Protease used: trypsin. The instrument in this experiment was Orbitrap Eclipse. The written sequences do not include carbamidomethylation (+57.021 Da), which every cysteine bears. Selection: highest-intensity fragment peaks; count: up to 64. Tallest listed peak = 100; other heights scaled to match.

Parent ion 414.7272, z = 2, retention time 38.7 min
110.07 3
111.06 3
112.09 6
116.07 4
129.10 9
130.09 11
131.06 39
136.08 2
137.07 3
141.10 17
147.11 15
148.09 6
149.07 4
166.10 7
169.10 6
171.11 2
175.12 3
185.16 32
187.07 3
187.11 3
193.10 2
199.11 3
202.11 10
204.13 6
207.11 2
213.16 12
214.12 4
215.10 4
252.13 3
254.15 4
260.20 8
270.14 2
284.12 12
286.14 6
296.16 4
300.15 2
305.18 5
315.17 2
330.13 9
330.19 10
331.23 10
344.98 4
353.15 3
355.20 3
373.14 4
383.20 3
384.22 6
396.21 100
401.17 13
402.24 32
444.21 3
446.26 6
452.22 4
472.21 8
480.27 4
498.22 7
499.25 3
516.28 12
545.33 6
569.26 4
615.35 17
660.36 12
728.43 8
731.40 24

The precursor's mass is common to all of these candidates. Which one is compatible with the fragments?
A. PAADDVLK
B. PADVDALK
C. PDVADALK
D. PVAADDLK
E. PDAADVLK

Select B (PADVDALK).

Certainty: 0.99
Peak identities:
mz,ion
129.10,y1-H2O
130.09,y1-NH3
141.10,a2
147.11,y1
169.10,b2
260.20,y2
284.12,b3
286.14,ADV internal
330.13,DVD internal
331.23,y3
355.20,a4
383.20,b4
401.17,ADVD internal
446.26,y4
498.22,b5
545.33,y5
569.26,b6
660.36,y6
731.40,y7